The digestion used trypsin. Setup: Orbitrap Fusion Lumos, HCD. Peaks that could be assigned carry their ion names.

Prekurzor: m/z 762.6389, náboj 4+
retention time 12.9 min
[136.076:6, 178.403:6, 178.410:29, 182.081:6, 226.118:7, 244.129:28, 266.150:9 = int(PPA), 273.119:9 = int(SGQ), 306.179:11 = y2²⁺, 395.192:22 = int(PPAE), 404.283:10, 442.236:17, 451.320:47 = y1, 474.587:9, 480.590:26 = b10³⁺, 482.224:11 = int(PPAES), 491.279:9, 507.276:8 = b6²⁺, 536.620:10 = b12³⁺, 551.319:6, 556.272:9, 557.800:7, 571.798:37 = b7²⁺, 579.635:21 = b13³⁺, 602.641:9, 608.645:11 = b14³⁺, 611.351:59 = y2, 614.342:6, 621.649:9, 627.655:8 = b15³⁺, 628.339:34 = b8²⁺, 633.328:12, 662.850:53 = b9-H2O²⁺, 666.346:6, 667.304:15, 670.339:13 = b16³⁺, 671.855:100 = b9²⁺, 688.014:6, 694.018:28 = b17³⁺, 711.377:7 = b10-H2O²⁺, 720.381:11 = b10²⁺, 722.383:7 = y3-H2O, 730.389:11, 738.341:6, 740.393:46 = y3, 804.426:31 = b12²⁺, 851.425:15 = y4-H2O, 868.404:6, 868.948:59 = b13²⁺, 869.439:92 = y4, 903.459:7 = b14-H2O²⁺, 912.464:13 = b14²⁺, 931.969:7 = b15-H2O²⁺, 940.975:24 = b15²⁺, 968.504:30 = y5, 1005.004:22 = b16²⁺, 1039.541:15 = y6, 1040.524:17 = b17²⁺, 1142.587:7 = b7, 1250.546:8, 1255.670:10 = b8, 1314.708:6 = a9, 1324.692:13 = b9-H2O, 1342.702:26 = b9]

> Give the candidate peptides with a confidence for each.
(tmtpro)-REQSHAEISPPAESGQAVEEC(cam)K(tmtpro)
Confidence: 0.99
Alternatives: none

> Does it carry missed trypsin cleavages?
Yes, 1: after R1.

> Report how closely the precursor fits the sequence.
The computed m/z is 762.6392; the error is therefore -0.3 ppm.

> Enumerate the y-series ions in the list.
y1, y2, y3, y4, y5 and y6.

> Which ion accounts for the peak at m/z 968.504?
The ion y5 gives the peak at m/z 968.504; it corresponds to the last 5 residues (VEECK), charge 1+.